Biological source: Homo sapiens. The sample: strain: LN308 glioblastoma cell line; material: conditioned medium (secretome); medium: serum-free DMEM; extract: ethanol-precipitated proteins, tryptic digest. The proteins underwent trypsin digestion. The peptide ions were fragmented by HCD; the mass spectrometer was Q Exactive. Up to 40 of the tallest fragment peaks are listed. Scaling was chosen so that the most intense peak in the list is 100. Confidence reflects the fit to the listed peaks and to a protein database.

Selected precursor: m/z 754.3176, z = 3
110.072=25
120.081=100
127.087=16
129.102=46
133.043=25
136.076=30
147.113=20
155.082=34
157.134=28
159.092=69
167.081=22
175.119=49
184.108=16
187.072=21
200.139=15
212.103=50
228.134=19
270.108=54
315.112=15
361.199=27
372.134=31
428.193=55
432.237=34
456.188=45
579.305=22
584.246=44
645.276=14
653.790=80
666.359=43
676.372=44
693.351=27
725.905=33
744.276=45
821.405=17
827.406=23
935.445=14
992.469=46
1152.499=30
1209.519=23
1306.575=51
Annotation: Imm-F = 120.081 | a2 = 127.087 | Imm-C(cam) = 133.043 | b2 = 155.082 | Imm-W = 159.092 | y1 = 175.119 | int. PN-CO = 184.108 | int. PN = 212.103 | b3 = 270.108 | int. PGC(cam) = 315.112 | y2 = 361.199 | int. C(cam)PN = 372.134 | a4 = 428.193 | y3 = 432.237 | b4 = 456.188 | y4 = 579.305 | b5 = 584.246 | y11-NH3++ = 645.276 | y11++ = 653.790 | y5 = 693.351 | b6 = 744.276 | y6 = 821.405 | y7 = 935.445 | y8 = 992.469 | y9 = 1152.499 | y10 = 1209.519 | y11 = 1306.575
Possible sequences: {"(+26)-AGDWQC(cam)PNPGC(cam)GNQNFAWR": "fairly confident"}
Error: -0.8 ppm
Protein: RNA-binding protein EWS (EWSR1, Q01844)
Taxon: Homo sapiens
Residues whose order the peaks leave open: A1-G2, P7-N8